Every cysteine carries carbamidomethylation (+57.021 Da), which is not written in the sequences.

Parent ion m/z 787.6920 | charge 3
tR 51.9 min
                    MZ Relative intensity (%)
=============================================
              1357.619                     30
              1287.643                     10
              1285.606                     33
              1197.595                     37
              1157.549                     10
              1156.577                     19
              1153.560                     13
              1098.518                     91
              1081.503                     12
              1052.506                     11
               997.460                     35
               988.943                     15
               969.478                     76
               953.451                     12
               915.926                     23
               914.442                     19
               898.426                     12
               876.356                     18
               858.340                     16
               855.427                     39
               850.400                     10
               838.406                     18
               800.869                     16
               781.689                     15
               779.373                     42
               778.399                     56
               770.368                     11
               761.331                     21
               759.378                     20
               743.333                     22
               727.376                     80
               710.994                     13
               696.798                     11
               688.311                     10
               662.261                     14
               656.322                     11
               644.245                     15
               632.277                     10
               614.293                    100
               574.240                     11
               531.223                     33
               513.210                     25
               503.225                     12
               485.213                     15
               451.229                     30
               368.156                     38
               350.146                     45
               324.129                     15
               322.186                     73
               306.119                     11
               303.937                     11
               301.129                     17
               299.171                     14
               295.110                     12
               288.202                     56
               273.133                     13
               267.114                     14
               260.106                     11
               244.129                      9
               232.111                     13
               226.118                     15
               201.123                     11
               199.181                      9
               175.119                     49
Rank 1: ETHYMVDKCVENQIYEFR [almost certain]
Formula: C103H153N27O33S2; Monoisotopic mass: 2360.0566 Da; Precursor mass error: -1.0 ppm; Intensity explained: 71%; Bond coverage: 16 of 17; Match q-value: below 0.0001; Organism: Mus musculus; Stretches of unproven order: E1-T2
Peaks accounted for: y1 175.119 | y3^2 226.118 | internal CV-28 232.111 | internal DK 244.129 | internal CV 260.106 | internal YM-28 267.114 | internal HY-28 273.133 | internal YM 295.110 | internal HY 301.129 | y2 322.186 | b3-18 350.146 | b3 368.156 | y3 451.229 | a4 503.225 | b4-18 513.210 | b4 531.223 | y4 614.293 | b10^2 632.277 | b5-18 644.245 | b5 662.261 | b11^2 696.798 | y16^3 710.994 | y5 727.376 | b6 761.331 | prec-18^3 781.689 | y12^2 800.869 | y6-17 838.406 | y13^2 850.400 | y6 855.427 | b7-18 858.340 | b7 876.356 | y14^2 915.926 | y7 969.478 | y15-17^2 988.943 | y15^2 997.460 | y8-17 1081.503 | y8 1098.518 | y9 1197.595 | y10 1357.619

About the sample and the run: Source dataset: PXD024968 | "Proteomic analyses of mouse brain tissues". Sample origin: Mus musculus. Cleavage enzyme: trypsin. Measured on Q Exactive HF (HCD).